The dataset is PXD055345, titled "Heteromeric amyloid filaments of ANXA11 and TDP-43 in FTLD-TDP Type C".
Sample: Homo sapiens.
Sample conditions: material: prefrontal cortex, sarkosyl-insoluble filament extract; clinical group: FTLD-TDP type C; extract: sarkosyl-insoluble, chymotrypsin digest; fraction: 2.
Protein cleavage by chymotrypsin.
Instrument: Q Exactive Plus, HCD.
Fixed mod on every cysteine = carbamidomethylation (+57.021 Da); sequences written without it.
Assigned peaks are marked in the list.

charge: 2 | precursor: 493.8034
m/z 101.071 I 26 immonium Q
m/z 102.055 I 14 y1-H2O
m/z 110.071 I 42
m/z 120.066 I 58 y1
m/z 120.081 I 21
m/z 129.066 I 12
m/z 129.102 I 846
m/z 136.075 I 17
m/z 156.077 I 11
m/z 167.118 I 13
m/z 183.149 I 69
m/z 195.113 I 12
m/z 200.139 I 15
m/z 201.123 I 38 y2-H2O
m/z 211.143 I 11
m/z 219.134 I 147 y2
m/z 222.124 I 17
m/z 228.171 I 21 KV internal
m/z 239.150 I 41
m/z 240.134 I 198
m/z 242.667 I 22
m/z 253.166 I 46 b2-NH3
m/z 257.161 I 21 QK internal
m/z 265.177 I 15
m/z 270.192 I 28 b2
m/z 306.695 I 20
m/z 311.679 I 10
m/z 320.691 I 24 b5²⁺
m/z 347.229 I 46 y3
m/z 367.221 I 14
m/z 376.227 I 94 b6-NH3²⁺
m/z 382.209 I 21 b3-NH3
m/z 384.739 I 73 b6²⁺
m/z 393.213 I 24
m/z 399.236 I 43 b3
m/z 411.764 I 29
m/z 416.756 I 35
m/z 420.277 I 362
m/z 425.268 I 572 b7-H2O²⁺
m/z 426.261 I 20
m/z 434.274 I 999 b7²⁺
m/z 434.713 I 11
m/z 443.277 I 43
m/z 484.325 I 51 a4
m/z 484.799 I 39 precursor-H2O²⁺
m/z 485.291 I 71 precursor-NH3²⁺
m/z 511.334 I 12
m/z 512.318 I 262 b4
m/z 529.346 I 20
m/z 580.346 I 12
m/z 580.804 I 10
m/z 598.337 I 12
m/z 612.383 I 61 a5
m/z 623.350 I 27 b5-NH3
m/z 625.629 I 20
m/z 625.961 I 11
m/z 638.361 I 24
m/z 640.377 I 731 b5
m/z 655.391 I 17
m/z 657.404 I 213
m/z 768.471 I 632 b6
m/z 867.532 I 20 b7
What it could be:
* IREIQKVT | near certain, 99%
Modifications: none | Chemical formula: C43H79N13O13 | Calculated monoisotopic mass: 985.5920 Da | Explained intensity: 65% | Bond coverage: 6 of 7 | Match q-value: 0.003 | From protein: Cytoplasmic dynein 1 heavy chain 1 (DYNC1H1, Q14204) | Location: 253-260 | Measured neutral mass: 985.592 Da | Cleavage: one end was not made by the enzyme